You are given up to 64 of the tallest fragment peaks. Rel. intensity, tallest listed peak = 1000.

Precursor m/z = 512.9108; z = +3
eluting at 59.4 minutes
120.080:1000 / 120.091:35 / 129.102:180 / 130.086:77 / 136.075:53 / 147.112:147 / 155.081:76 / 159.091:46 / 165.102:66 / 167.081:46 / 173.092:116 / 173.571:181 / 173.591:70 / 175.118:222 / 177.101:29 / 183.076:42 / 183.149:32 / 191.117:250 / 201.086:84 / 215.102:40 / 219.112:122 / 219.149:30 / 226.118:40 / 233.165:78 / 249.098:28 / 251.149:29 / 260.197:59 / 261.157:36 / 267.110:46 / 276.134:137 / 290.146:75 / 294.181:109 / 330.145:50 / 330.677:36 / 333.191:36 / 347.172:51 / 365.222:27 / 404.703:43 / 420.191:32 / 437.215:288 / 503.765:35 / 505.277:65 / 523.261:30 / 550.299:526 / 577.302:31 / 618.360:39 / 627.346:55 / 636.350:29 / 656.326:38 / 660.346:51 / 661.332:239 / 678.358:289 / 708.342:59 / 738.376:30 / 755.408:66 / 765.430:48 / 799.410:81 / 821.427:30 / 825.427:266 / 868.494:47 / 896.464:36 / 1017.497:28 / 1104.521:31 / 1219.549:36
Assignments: y1 +K = 147.112 | y5 = 627.346 | y6 +Q = 755.408 | y7 +L = 868.494 | y8 +C[Methylthio] = 1017.497 | y9 +S = 1104.521 | y10 +D = 1219.549 | b2 +AF = 219.112 | y1-H2O = 129.102 | y1-NH3 = 130.086 | y6-NH3 = 738.376 | a2 = 191.117 | immonium F = 120.080
Match: AFVDSC[Methylthio]LQLHETK
Chance of being right: 99%
Alternatives: -
Modified residues: methylthio (MMTS) blocking on C6
Molecular formula: C66H105N17O21S2
Calculated monoisotopic mass: 1535.7112 Da
Precursor mass error: -0.4 ppm
Matched intensity: 33%
Bond coverage: 8 of 12
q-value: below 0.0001
Source protein: Long-chain specific acyl-CoA dehydrogenase, mitochondrial (Acadl, P51174)
Position in protein: 346-358
Species: Mus musculus
Residues the ladder does not order: A1-F2, L9-T12
Probable second peptide in the scan: EAFQLFDR [z=2] - y1 = 175.118 | b2 = 201.086 | y2 = 290.146 | y3 = 437.215 | y4 = 550.299 | y5 = 678.358 | y6 = 825.427 | y7 = 896.464

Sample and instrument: The sample was sourced from Mus musculus. The study compares the lacrimal gland proteome of a mouse model of Sjögren's disease and aqueous-deficient dry eye with wild-type control mice. Lacrimal glands from 38-week-old male NOD-derived NOR/LtJ mice and age- and sex-matched BALB/c controls were analysed by label-free quantitative proteomics. Conditions of this sample: material: lacrimal gland; strain: NOR/LtJ (NOD-derived); health: Sjögren's disease model (dry eye); time: 38 weeks of age; extract: urea lysate, S-Trap tryptic digest. Digested with trypsin. The peptide ions were fragmented by HCD; the mass spectrometer was Orbitrap Fusion ETD.